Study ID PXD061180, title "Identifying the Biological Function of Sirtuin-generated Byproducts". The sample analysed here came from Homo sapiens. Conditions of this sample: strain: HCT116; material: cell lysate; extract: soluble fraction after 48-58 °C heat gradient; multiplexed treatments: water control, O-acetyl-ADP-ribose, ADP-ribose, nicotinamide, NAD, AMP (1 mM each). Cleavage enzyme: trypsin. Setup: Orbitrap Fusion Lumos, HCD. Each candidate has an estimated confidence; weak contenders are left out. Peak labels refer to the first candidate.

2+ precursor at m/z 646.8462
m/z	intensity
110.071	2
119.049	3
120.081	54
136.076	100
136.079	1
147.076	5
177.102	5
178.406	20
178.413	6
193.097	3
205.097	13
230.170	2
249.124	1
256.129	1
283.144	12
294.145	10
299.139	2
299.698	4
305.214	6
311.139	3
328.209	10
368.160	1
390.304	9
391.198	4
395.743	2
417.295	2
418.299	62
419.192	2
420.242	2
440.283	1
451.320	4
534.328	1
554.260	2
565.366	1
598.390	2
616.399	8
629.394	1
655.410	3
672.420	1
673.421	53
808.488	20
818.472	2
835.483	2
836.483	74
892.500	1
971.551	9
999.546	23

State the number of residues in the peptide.
A total of 9 residues.

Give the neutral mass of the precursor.
Result 1291.678 Da; calc: (m/z − 1.00728) × 2.

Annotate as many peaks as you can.
m/z 120.08: imm(F)
m/z 136.08: imm(Y)
m/z 147.08: y2
m/z 177.10: internal FG-28
m/z 205.10: internal FG
m/z 256.13: internal PTG
m/z 283.14: internal YF-28
m/z 294.15: y3
m/z 305.21: cleaved tag
m/z 311.14: internal YF
m/z 368.16: internal YFG
m/z 390.30: a1
m/z 418.30: b1
m/z 419.19: internal PTGY
m/z 598.39: b3-18
m/z 616.40: b3
m/z 655.41: b4-18
m/z 673.42: b4
m/z 808.49: a5
m/z 818.47: b5-18
m/z 836.48: b5
m/z 971.55: a6
m/z 999.55: b6

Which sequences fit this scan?
(+304.21)-LPTGYYFGA (near certain)